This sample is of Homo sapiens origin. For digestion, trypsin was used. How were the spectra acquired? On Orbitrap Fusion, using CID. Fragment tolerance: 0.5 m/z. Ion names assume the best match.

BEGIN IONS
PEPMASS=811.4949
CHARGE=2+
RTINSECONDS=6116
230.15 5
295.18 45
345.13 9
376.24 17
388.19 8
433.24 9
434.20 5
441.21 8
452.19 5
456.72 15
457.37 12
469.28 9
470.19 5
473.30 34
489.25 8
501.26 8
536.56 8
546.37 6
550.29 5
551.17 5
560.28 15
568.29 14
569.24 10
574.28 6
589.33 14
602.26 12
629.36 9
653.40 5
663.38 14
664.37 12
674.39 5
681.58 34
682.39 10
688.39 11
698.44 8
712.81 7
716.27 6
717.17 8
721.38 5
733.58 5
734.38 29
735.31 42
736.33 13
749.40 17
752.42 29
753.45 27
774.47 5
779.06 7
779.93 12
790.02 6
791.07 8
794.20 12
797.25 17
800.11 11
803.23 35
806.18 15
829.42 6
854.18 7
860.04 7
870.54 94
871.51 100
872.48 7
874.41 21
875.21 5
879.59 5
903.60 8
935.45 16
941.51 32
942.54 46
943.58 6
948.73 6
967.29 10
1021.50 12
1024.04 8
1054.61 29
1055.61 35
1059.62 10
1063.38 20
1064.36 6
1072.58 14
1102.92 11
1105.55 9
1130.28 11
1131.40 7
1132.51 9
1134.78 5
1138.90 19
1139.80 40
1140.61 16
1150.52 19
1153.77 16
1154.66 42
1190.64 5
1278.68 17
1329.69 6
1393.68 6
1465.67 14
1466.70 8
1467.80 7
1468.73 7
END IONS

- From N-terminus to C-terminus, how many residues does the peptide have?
  A total of 14 residues.

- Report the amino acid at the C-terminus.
  That is lysine (K).

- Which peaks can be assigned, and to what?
  870.54 (y6), 295.18 (b3-H2O), 941.51 (y7), 752.42 (b8), 734.38 (b8-H2O), 1054.61 (y8), 376.24 (y1), 1153.77 (y9), 663.38 (b7-H2O), 568.29 (b6), 1059.62 (b11-NH3), 469.28 (b5), 433.24 (y2), 441.21 (a5), 546.37 (y3), 452.19 (b5-NH3), 674.39 (y4), 550.29 (b6-H2O), 653.40 (a7)

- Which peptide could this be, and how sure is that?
  #1 TPNGVVLAPVQLGK(tmt) (99%)